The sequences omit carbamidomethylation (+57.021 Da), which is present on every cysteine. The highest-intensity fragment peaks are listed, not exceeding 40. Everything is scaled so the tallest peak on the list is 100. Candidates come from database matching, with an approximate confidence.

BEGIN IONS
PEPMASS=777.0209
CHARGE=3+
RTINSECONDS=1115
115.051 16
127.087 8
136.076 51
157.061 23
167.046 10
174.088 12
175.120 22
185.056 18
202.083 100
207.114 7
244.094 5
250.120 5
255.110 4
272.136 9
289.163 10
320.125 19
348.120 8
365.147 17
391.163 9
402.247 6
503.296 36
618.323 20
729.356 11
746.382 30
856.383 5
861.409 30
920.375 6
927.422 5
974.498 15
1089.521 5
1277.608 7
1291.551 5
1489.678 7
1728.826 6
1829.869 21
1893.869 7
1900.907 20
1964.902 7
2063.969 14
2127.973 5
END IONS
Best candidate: SNYATM[+15.9949]RPDSTDIDQDTINR, 99%
Elemental formula: C93H149N29O39S | Calculated mass: 2328.0288 Da | Explained intensity: 80% | Backbone bonds with an ion: 14 of 19 | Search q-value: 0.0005 | Taxon: Equus caballus
Ions assigned: 136.076: imm(Y); 174.088: a(2); 175.120: y(1); 185.056: b(2)-NH3; 202.083: b(2); 244.094: int. DQ; 272.136: y(2)-NH3; 289.163: y(2); 348.120: b(3)-NH3; 365.147: b(3); 402.247: y(3); 503.296: y(4); 618.323: y(5); 729.356: y(6)-NH3; 746.382: y(6); 861.409: y(7); 974.498: y(8); 1089.521: y(9); 1277.608: y(11); 1489.678: y(13); 1728.826: y(15)-CH4SO; 1829.869: y(16)-CH4SO; 1893.869: y(16); 1900.907: y(17)-CH4SO; 1964.902: y(17); 2063.969: y(18)-CH4SO; 2127.973: y(18)

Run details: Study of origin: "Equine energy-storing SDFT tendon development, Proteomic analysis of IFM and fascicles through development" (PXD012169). Species sampled: Equus caballus. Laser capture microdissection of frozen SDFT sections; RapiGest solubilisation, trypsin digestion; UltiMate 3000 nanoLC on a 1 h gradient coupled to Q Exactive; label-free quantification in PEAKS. The sample: material: superficial digital flexor tendon interfascicular matrix. The enzyme used for digestion was trypsin. The measurements were made on Q Exactive.